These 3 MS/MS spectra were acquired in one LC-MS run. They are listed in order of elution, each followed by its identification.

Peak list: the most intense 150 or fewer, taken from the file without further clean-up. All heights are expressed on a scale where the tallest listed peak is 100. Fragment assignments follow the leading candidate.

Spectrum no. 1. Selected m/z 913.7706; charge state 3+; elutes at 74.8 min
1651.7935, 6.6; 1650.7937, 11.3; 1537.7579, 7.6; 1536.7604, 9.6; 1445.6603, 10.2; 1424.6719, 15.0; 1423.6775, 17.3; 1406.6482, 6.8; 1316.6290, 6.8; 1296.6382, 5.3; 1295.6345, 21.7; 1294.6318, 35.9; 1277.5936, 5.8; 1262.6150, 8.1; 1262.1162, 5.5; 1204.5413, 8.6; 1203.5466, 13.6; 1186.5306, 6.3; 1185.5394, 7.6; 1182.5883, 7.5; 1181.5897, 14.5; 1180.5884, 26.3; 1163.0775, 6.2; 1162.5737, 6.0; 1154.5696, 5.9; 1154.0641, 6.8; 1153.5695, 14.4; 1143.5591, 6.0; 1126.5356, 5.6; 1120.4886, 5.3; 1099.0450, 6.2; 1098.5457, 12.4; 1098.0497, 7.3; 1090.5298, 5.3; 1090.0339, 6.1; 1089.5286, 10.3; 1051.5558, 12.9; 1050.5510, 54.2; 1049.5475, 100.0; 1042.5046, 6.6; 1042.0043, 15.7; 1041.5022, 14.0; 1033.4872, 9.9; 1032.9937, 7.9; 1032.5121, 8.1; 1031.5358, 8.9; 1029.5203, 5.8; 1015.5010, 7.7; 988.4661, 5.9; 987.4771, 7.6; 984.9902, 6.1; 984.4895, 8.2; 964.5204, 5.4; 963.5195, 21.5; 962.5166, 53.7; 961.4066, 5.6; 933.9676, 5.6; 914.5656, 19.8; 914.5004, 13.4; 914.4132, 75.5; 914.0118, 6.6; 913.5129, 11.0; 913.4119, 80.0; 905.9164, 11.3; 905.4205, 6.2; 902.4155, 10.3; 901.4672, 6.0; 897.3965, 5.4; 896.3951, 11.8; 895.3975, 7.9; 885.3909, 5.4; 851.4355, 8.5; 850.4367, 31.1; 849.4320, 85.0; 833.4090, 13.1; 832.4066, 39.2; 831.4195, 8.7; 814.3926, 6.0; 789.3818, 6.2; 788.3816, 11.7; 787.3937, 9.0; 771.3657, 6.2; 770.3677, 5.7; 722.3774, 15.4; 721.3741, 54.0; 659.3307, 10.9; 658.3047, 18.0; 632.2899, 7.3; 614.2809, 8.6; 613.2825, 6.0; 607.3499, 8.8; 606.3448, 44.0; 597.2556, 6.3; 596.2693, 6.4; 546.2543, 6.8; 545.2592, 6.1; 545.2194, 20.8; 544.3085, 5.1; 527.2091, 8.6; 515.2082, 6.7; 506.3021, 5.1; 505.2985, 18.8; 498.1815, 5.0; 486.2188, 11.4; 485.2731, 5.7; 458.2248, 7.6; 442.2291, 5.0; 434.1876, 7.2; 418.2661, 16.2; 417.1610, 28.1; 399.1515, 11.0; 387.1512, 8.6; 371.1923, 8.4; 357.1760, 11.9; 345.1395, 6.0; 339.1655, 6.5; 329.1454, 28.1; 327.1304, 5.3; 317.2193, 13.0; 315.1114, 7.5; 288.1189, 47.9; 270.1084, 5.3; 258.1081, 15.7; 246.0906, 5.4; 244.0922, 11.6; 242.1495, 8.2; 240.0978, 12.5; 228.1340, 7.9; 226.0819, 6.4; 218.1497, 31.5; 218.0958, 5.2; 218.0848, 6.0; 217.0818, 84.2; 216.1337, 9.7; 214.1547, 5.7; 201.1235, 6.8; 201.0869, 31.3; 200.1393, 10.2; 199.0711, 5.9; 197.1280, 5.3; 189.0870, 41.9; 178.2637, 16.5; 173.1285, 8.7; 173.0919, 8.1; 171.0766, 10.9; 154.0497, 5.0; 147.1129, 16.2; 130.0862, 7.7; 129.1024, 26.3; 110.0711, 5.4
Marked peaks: 147.1129: y1 +K | 218.1497: y2 +A | 317.2193: y3 +V | 418.2661: y4 +T | 505.2985: y5 +S | 606.3448: y6 +T | 721.3741: y7 +D | 849.4320: y8 +Q | 962.5166: y9 +I | 1049.5475: y10 +S | 1180.5884: y11 +M | 1294.6318: y12 +N | 1423.6775: y13 +E | 1536.7604: y14 +L | 1650.7937: y15 +N | 1041.5022: y19++ | 1098.0497: y20++ +I | 1262.1162: y23++ +AEQ | 217.0818: b2 +SE | 288.1189: b3 +A | 417.1610: b4 +E | 545.2194: b5 +Q | 658.3047: b6 +I | 961.4066: b9 +DTS | 545.2592: b10++ +K | 1203.5466: b11 +N | 1316.6290: b12 +L | 1445.6603: b13 +E | 129.1024: y1-H2O | 130.0862: y1-NH3 | 200.1393: y2-H2O | 201.1235: y2-NH3 | 831.4195: y8-H2O | 832.4066: y8-NH3 | 1031.5358: y10-H2O | 1032.5121: y10-NH3 | 1277.5936: y12-NH3 | 1406.6482: y13-NH3 | 1032.9937: y19-NH3++ | 1089.5286: y20-NH3++ | 1153.5695: y21-NH3++ | 199.0711: b2-H2O | 270.1084: b3-H2O | 399.1515: b4-H2O | 527.2091: b5-H2O | 1185.5394: b11-H2O | 771.3657: b14-H2O++ | 189.0870: a2 | 173.0919: int EA-CO | 201.0869: int EA | 214.1547: int QI-CO | 216.1337: int SK | 218.0958: int NM-CO | 226.0819: int EN-H2O | 228.1340: int NL | 240.0978: int EQ-H2O | 242.1495: int QI | 244.0922: int EN | 246.0906: int NM | 258.1081: int EQ | 327.1304: int QDT-H2O | 329.1454: int AEQ | 345.1395: int QDT | 357.1760: int QID | 371.1923: int EQI | 442.2291: int AEQI | 458.2248: int QIDT | 485.2731: int KNLE | 486.2188: int EQID | 218.0848: b2 13C | 506.3021: y5 13C | 607.3499: y6 13C | 722.3774: y7 13C | 833.4090: y8-NH3 13C | 850.4367: y8 13C | 851.4355: y8 13C2 | 963.5195: y9 13C | 964.5204: y9 13C2 | 1033.4872: y19-NH3++ 13C | 1042.0043: y19++ 13C | 1042.5046: y19++ 13C2 | 1050.5510: y10 13C | 1051.5558: y10 13C2 | 1090.0339: y20-NH3++ 13C | 1090.5298: y20-NH3++ 13C2 | 1098.5457: y20++ 13C | 1099.0450: y20++ 13C2 | 1154.0641: y21-NH3++ 13C | 1154.5696: y21-NH3++ 13C2 | 1181.5897: y11 13C | 1182.5883: y11 13C2 | 1204.5413: b11 13C | 1262.6150: y23++ 13C | 1295.6345: y12 13C | 1296.6382: y12 13C2 | 1424.6719: y13 13C | 1537.7579: y14 13C | 1651.7935: y15 13C
Leading candidate: SEAEQIDTSKNLENMSIQDTSTVAK (0.99)
Chemical formula: C111H187N31O47S
Explained intensity: 75%
Observed mass: 2738.290 Da

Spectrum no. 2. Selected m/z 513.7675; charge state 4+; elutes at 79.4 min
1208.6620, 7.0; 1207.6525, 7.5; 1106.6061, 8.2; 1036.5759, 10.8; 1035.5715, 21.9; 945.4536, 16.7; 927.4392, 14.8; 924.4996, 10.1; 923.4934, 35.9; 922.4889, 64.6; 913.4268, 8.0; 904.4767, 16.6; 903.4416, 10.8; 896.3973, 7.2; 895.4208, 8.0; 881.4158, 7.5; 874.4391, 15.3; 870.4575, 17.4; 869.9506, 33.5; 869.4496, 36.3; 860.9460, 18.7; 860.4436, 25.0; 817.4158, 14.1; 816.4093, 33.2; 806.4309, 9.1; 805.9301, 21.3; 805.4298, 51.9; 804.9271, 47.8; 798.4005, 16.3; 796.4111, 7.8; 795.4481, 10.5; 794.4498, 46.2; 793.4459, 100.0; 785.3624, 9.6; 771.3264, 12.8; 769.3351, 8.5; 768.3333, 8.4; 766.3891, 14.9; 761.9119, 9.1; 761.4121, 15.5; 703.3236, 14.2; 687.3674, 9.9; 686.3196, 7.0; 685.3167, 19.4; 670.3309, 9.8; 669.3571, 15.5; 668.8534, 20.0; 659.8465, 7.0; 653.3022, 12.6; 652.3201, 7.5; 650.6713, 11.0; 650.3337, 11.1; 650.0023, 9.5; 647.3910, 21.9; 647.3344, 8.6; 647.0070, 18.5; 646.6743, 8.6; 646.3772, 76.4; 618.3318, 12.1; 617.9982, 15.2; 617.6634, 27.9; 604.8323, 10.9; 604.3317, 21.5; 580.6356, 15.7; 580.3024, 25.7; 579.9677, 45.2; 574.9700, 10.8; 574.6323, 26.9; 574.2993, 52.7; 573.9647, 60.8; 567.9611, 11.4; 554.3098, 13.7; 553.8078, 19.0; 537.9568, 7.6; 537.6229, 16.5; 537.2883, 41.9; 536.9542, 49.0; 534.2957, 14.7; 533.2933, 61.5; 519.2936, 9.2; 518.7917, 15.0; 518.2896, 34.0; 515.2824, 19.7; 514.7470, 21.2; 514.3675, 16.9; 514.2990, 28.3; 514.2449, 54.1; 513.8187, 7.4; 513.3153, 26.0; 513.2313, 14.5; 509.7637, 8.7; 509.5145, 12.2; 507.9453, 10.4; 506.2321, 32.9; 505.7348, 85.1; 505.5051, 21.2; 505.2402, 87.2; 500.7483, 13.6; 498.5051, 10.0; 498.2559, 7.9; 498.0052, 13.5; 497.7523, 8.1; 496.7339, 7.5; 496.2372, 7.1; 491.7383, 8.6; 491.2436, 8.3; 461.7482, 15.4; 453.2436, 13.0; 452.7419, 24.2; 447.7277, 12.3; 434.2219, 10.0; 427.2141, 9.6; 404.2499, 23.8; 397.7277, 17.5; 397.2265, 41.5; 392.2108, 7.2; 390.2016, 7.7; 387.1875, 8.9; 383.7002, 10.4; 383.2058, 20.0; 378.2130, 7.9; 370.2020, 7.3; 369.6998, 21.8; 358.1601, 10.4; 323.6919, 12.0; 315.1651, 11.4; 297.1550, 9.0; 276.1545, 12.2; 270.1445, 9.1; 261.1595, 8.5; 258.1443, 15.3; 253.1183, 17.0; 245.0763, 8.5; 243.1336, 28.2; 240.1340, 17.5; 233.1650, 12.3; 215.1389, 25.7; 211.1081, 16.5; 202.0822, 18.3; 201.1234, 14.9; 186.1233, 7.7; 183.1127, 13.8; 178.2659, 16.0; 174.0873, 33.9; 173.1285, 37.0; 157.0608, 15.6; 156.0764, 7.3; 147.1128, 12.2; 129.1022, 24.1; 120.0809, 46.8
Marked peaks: 147.1128: y1 +K | 276.1545: y2 +E | 404.2499: y3 +K | 533.2933: y4 +E | 646.3772: y5 +L | 323.6919: y5++ | 793.4459: y6 +F | 397.2265: y6++ | 922.4889: y7 +E | 461.7482: y7++ | 1035.5715: y8 +L | 518.2896: y8++ | 1106.6061: y9 +A | 553.8078: y9++ | 1207.6525: y10 +T | 604.3317: y10++ | 668.8534: y11++ +E | 761.4121: y13++ +GK | 507.9453: y13+++ | 804.9271: y14++ +S | 536.9542: y14+++ | 869.4496: y15++ +E | 579.9677: y15+++ | 617.6634: y16+++ +L | 646.6743: y17+++ +S | 202.0822: b2 +NS | 315.1651: b3 +L | 129.1022: y1-H2O | 258.1443: y2-H2O | 515.2824: y4-H2O | 904.4767: y7-H2O | 452.7419: y7-H2O++ | 659.8465: y11-H2O++ | 796.4111: y14-NH3++ | 860.4436: y15-H2O++ | 297.1550: b3-H2O | 174.0873: a2 | 509.5145: prec-NH3++++ | 173.1285: int SL-CO | 183.1127: int SL-H2O | 186.1233: int GK | 201.1234: int SL | 215.1389: int LE-CO | 233.1650: int FL-CO | 243.1336: int LE | 261.1595: int FL | 387.1875: int EKE | 390.2016: int LEF | 120.0809: imm F | 397.7277: y6++ 13C | 453.2436: y7-H2O++ 13C | 509.7637: prec-NH3++++ 13C | 518.7917: y8++ 13C | 519.2936: y8++ 13C2 | 534.2957: y4 13C | 537.2883: y14+++ 13C | 537.6229: y14+++ 13C2 | 537.9568: y14+++ 13C3 | 554.3098: y9++ 13C | 580.3024: y15+++ 13C | 580.6356: y15+++ 13C2 | 604.8323: y10++ 13C | 617.9982: y16+++ 13C | 618.3318: y16+++ 13C2 | 647.0070: y17+++ 13C | 669.3571: y11++ 13C | 761.9119: y13++ 13C | 794.4498: y6 13C | 795.4481: y6 13C2 | 805.4298: y14++ 13C | 805.9301: y14++ 13C2 | 806.4309: y14++ 13C3 | 860.9460: y15-H2O++ 13C | 869.9506: y15++ 13C | 870.4575: y15++ 13C2 | 923.4934: y7 13C | 924.4996: y7 13C2 | 1036.5759: y8 13C | 1208.6620: y10 13C
Leading candidate: NSLESGKETALEFLEKEK (0.99)
Chemical formula: C89H146N22O33
Explained intensity: 59%
Observed mass: 2051.041 Da

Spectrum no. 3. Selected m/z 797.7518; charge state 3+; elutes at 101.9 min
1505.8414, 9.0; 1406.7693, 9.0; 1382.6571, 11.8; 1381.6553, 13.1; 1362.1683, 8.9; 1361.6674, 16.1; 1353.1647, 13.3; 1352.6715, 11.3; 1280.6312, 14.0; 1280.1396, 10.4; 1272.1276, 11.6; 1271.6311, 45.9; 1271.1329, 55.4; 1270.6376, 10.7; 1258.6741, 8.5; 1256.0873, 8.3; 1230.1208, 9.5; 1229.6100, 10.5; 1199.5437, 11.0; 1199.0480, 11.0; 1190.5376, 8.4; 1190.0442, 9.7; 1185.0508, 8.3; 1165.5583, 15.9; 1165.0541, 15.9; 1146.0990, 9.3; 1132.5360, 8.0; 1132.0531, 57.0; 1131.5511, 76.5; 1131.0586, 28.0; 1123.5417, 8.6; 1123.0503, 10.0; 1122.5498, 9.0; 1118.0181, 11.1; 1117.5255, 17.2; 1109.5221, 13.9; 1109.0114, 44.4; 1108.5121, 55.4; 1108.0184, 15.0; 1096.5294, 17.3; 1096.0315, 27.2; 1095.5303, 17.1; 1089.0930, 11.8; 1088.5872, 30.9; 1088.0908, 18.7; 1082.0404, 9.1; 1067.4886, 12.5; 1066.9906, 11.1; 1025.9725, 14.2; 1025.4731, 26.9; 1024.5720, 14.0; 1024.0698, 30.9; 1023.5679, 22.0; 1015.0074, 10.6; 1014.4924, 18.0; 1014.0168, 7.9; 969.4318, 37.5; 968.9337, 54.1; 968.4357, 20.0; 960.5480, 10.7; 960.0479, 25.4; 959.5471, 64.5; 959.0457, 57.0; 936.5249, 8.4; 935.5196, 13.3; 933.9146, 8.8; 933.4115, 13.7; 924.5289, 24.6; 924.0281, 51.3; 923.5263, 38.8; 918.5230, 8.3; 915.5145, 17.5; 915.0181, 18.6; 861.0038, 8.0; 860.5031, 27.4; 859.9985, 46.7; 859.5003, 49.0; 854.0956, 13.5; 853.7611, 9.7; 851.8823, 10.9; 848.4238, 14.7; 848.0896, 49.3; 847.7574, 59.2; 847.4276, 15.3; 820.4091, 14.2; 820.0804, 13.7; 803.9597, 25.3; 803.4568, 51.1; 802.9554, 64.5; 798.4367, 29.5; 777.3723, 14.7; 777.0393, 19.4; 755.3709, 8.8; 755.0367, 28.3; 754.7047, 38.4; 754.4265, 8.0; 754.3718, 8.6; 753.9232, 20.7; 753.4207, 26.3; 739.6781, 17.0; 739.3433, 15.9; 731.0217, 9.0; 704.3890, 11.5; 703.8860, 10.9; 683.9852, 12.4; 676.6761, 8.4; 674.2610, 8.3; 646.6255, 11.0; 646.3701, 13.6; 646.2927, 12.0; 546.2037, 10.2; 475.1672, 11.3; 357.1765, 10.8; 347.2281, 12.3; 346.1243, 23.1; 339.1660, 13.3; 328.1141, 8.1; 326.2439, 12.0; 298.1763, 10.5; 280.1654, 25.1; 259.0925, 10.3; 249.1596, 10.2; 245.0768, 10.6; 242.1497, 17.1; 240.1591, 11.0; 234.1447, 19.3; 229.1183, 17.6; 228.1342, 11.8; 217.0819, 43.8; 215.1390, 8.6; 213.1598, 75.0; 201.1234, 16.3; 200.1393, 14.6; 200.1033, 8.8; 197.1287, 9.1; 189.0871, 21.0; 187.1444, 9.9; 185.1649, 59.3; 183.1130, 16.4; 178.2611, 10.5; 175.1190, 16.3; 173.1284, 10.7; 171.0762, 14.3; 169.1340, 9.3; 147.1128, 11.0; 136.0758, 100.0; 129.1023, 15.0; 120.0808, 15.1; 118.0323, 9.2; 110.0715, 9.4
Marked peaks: 147.1128: y1 +K | 234.1447: y2 +S | 347.2281: y3 +L | 935.5196: y8 | 646.3701: y11++ +SLR | 1406.7693: y12 +D | 703.8860: y12++ | 1505.8414: y13 +V | 753.4207: y13++ | 802.9554: y14++ +V | 859.5003: y15++ +I | 923.5263: y16++ +Q | 959.0457: y17++ +A | 1023.5679: y18++ +E | 1088.0908: y19++ +E | 217.0819: b2 +TD | 346.1243: b3 +E | 475.1672: b4 +E | 546.2037: b5 +A | 674.2610: b6 +Q | 129.1023: y1-H2O | 915.0181: y16-NH3++ | 328.1141: b3-H2O | 1014.0168: b18-H2O++ | 1014.4924: b18-NH3++ | 189.0871: a2 | 136.0758: imm Y | 704.3890: y12++ 13C | 753.9232: y13++ 13C | 754.4265: y13++ 13C2 | 803.4568: y14++ 13C | 803.9597: y14++ 13C2 | 859.9985: y15++ 13C | 860.5031: y15++ 13C2 | 861.0038: y15++ 13C3 | 915.5145: y16-NH3++ 13C | 924.0281: y16++ 13C | 924.5289: y16++ 13C2 | 936.5249: y8 13C | 959.5471: y17++ 13C | 960.0479: y17++ 13C2 | 960.5480: y17++ 13C3 | 1024.0698: y18++ 13C | 1024.5720: y18++ 13C2 | 1088.5872: y19++ 13C | 1089.0930: y19++ 13C2
Leading candidate: TDEEAQIVVDSLRPYTVQLSK (0.99)
Chemical formula: C104H171N27O37
Explained intensity: 38%
Observed mass: 2390.234 Da

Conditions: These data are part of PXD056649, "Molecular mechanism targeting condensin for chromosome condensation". The origin of the sample is Saccharomyces cerevisiae. Purified proteins crosslinked with BS3 (or EDC/NHS), resolved by SDS-PAGE, bands reduced, alkylated, digested with GluC plus trypsin or trypsin only; EASY-Spray 50 cm C18 nanoLC, Orbitrap Fusion Lumos, high/high MS and MS2 in Orbitrap. Enzymatic digestion was performed using trypsin. The instrument in this experiment was Orbitrap Fusion Lumos.